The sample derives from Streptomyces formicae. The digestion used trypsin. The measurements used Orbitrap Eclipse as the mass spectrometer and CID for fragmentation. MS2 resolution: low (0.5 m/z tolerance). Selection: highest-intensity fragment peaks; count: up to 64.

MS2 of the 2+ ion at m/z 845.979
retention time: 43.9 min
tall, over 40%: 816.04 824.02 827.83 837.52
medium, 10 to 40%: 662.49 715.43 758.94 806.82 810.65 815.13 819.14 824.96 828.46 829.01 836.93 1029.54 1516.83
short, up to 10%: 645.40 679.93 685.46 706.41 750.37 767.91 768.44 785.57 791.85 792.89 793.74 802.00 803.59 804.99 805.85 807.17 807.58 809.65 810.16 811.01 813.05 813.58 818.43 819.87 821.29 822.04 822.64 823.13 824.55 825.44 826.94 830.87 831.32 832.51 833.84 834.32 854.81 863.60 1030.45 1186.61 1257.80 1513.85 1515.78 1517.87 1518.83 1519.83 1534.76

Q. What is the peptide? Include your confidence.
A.
#1 (+304.21)-NSRPNLTVATASR [confident]

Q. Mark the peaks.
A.
836.93	precursor-18(2+)
1029.54	y10
1516.83	b12
662.49	b3
715.43	b11(2+)
758.94	b12(2+)
818.43	y8
1030.45	y10 isotope
1186.61	b8
1517.87	b12 isotope
645.40	b3-17
1257.80	b9